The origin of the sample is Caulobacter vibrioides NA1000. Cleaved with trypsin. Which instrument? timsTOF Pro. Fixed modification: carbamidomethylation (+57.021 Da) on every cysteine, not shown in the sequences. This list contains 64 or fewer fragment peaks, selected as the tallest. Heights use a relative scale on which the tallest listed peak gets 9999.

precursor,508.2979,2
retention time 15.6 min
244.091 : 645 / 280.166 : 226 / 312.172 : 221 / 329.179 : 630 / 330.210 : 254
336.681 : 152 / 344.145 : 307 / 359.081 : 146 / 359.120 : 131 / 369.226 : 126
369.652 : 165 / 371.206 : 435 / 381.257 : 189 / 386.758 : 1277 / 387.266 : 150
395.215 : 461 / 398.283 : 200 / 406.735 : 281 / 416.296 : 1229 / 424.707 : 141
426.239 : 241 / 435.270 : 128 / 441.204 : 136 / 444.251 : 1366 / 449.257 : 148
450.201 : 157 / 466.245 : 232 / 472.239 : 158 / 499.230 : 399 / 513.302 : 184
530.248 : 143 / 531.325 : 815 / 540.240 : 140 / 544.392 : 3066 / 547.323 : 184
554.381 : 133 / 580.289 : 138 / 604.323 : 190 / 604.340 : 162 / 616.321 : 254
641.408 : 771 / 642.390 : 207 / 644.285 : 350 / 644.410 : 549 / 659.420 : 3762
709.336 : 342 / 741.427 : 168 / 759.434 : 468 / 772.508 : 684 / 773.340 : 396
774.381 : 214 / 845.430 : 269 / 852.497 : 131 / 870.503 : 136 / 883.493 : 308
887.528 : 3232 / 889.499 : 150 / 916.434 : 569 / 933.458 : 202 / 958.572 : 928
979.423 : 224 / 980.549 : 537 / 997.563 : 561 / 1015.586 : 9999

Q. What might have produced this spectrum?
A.
1. GADIDKLRK, secure, 99%

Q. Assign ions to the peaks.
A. 416.296 y3+ | 544.392 y4+ | 659.420 y5+ | 330.210 y5++ | 772.508 y6+ | 386.758 y6++ | 887.528 y7+ | 958.572 y8+ | 244.091 b3+ | 641.408 y5-H2O+ | 642.390 y5-NH3+ | 870.503 y7-NH3+ | 435.270 y7-H2O++ | 426.239 b8-H2O++ | 1015.586 precursor+ | 344.145 internal-DID | 472.239 internal-DIDK

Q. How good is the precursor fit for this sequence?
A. We calculate m/z 508.2984, so the error is -0.9 ppm.

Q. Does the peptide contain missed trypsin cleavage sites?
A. After K6 and R8; 2 in total.

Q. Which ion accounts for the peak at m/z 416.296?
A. The signal at m/z 416.296 corresponds to y3+, namely the last 3 residues (LRK), charge 1+.

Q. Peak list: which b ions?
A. b3.